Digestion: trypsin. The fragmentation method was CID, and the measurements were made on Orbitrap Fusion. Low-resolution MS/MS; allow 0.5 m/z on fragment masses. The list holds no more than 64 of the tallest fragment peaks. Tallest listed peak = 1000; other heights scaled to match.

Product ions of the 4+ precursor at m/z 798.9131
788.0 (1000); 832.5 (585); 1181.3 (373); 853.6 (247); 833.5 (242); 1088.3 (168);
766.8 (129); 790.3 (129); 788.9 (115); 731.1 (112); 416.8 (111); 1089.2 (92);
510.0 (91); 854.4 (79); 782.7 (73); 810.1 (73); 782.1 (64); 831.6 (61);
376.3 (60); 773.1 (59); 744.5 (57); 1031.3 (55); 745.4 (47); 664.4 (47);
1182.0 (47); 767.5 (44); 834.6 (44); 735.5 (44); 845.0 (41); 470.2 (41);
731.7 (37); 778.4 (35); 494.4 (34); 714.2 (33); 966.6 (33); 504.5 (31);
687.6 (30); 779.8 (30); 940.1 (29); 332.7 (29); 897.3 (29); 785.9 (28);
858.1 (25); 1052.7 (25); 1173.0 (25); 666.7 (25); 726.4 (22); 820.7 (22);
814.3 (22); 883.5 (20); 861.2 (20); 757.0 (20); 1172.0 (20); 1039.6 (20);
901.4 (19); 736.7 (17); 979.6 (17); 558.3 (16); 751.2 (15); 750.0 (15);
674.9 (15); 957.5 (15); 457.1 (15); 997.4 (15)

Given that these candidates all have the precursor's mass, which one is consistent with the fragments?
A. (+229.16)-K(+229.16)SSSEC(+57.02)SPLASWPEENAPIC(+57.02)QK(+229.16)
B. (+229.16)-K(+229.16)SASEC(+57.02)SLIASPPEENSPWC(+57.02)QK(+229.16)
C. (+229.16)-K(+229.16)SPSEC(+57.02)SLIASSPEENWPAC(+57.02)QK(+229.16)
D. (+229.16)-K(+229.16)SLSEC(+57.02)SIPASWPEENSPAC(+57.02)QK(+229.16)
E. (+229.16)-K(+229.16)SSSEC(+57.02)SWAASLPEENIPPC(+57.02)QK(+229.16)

C, peptide (+229.16)-K(+229.16)SPSEC(+57.02)SLIASSPEENWPAC(+57.02)QK(+229.16). Count the b and y ions that match: 6 for A, 11 for B, 23 for C, 14 for D and 8 for E.

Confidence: secure
Assignments:
  376.3 y1 +K(+229.16)
  504.5 y2 +Q
  664.4 y3 +C(+57.02)
  735.5 y4 +A
  832.5 y5 +P
  416.8 y5²⁺
  510.0 y6²⁺ +W
  788.0 y11²⁺
  831.6 y12²⁺ +S
  494.4 b5²⁺
  731.1 b9²⁺
  766.8 b10²⁺ +A
  810.1 b11²⁺ +S
  853.6 b12²⁺ +S
  966.6 b14²⁺ +PE
  1031.3 b15²⁺ +E
  1088.3 b16²⁺ +N
  1181.3 b17²⁺ +W
  736.7 y4 iso1
  833.5 y5 iso1